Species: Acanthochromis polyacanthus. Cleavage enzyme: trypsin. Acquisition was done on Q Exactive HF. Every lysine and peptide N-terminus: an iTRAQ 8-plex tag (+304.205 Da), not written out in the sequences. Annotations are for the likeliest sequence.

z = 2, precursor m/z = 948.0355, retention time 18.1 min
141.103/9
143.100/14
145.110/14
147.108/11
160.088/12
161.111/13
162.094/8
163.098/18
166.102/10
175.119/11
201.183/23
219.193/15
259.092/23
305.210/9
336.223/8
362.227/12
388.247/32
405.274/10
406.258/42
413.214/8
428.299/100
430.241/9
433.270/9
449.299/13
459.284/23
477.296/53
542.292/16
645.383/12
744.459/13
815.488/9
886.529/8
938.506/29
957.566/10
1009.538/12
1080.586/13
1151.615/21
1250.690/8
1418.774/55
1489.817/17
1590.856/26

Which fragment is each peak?
175.119 → y(1)
305.210 → intact tag
406.258 → b(1)
413.214 → y(4)-NH3
430.241 → y(4)
449.299 → a(2)
459.284 → b(2)-H2O
477.296 → b(2)
645.383 → b(4)
744.459 → b(5)
815.488 → b(6)
886.529 → b(7)
938.506 → y(10)
957.566 → b(8)
1009.538 → y(11)
1080.586 → y(12)
1151.615 → y(13)
1250.690 → y(14)
1418.774 → y(16)
1489.817 → y(17)

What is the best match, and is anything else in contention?
TAPAVAAAPTPAAAPSAR
Match confidence: 99%

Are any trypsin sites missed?
No missed cleavages.